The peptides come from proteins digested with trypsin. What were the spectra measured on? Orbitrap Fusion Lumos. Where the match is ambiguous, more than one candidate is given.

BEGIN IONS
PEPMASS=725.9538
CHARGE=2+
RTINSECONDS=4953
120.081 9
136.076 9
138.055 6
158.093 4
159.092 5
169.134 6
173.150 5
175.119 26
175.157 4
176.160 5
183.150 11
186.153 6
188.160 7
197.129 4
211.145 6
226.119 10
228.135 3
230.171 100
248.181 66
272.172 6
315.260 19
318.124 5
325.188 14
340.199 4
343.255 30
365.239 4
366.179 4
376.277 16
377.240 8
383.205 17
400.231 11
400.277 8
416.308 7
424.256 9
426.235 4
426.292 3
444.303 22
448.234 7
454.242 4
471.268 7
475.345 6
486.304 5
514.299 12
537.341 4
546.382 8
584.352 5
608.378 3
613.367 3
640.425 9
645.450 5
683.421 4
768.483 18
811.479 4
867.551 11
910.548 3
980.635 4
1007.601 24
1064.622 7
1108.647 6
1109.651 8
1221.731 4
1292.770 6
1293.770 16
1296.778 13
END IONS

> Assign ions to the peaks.
y(1) +R at 175.12; y(3) +PQ at 400.23; y(4) +A at 471.27; y(5) +L at 584.35; y(6) +V at 683.42; y(7) +Q at 811.48; y(8) +V at 910.55; y(9) +P at 1007.60; y(10) +T at 1108.65; b(1) +(+229.16)-L at 343.26; b(2) +T at 444.30; b(4) +PV at 640.43; b(5) +Q at 768.48; b(6) +V at 867.55; b(7) +L at 980.64; y(1)-NH3 at 158.09; y(3)-NH3 at 383.21; y(4)-NH3 at 454.24; b(2)-H2O at 426.29; a(1) at 315.26; a(2) at 416.31; internal-PVQ at 325.19; internal-PVQV at 424.26; internal-TPVQ at 426.24; internal-PVQVL at 537.34; internal-PVQVLA at 608.38; intact tag at 230.17; y(10) isotope at 1109.65

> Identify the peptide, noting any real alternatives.
(+229.16)-LTPVQVLAPQR
Est. probability: 0.99

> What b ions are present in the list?
b1, b2, b4, b5, b6 and b7.

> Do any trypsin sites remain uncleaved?
Missed cleavages: none.

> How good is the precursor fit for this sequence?
The calculated value is m/z 725.9508, and the resulting error is +4.1 ppm.

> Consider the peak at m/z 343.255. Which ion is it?
At m/z 343.255 the ion is b(1), which denotes the first residue (L), charge 1+.